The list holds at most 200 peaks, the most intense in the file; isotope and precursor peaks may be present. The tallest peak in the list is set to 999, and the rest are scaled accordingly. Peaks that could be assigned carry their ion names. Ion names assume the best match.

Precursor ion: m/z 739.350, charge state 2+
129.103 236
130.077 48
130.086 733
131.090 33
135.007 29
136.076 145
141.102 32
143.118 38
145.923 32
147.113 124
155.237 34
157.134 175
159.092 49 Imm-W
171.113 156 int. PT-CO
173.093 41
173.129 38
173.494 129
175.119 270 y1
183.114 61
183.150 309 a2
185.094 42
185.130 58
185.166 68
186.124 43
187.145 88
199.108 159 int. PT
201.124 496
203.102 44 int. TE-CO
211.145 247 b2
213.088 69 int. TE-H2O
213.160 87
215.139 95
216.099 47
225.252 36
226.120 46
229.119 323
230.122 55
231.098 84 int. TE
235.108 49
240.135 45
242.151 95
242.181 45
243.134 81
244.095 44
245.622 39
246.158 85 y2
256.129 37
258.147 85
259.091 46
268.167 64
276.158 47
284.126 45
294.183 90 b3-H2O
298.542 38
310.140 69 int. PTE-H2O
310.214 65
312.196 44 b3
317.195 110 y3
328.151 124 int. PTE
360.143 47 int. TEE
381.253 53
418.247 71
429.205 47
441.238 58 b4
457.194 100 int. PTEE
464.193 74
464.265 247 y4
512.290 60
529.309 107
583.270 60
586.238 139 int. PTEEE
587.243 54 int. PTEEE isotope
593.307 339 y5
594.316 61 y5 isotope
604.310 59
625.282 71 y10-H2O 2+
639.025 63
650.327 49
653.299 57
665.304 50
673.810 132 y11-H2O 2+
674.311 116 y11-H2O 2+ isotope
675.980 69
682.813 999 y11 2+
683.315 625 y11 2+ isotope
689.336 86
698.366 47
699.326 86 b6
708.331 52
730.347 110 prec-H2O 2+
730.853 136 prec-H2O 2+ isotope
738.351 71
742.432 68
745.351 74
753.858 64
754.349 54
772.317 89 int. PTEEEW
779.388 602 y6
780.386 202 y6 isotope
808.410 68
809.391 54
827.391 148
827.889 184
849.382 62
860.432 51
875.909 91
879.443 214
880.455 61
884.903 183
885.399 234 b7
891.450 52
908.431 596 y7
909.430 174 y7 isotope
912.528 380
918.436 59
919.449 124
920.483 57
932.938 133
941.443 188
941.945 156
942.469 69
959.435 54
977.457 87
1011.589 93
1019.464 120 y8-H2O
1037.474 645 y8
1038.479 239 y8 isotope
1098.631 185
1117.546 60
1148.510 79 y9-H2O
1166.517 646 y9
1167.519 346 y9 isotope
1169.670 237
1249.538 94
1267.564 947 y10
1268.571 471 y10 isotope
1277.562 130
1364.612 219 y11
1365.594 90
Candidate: LPTEEEWEFAAR 99%
Explained intensity: 55%
Bond coverage: 11 of 11
Neutral mass: 1476.685 Da
Order not fixed by the main ion series: none

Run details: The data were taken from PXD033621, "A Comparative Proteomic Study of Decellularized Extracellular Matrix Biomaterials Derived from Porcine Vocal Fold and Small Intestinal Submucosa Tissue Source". Taxonomy: Sus scrofa. Sample conditions: material: vocal fold; treatment: decellularized. Proteolysis: trypsin. The experiment used Orbitrap Fusion as its mass spectrometer.